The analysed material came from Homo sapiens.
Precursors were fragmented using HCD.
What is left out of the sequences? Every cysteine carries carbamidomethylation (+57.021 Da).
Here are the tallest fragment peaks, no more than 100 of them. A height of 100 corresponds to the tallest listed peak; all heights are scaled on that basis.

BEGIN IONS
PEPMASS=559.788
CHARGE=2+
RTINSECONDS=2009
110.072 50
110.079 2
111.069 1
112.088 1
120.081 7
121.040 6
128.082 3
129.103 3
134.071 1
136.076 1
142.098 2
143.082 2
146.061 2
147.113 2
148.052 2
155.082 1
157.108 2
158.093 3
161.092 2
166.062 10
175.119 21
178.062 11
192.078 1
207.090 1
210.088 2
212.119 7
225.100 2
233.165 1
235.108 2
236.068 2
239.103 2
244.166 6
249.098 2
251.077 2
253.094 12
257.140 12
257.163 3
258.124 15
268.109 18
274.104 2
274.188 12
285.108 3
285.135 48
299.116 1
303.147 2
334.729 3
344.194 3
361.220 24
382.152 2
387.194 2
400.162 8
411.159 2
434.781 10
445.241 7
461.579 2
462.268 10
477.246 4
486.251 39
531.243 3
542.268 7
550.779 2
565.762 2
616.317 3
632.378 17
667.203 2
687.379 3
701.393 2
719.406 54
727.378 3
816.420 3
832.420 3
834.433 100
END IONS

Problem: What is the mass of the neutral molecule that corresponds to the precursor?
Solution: The value is 1117.561 Da, the product of (m/z − 1.00728) and 2.

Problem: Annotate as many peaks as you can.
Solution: [(110.072, "imm H"), (112.088, "imm R-NH3"), (120.081, "imm F"), (157.108, "y1-H2O"), (158.093, "y1-NH3"), (175.119, "y1"), (225.100, "int. HD-CO"), (253.094, "int. HD"), (257.140, "a2"), (257.163, "y2-NH3"), (274.104, "int. DSA"), (274.188, "y2"), (285.135, "b2"), (344.194, "y3-NH3"), (361.220, "y3"), (382.152, "b3-H2O"), (400.162, "b3"), (445.241, "y4-NH3"), (462.268, "y4"), (477.246, "y9-H2O++"), (486.251, "y9++"), (550.779, "prec-H2O++"), (632.378, "y6"), (701.393, "y7-H2O"), (719.406, "y7"), (816.420, "y8-H2O"), (834.433, "y8")]

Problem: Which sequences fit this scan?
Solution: FHDSAVTSVR
Chance of being right: 0.90
Also possible: none found

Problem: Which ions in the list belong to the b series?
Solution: b2 and b3.

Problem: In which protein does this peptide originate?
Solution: DDB1- and CUL4-associated factor 4 (DCAF4, Q8WV16), residues 368 to 377.

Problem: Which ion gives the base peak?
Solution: The ion at m/z 834.433 is y8, corresponding to the last 8 residues (DSAVTSVR), charge 1+.

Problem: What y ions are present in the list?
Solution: y1, y2, y3, y4, y6, y7, y8 and y9.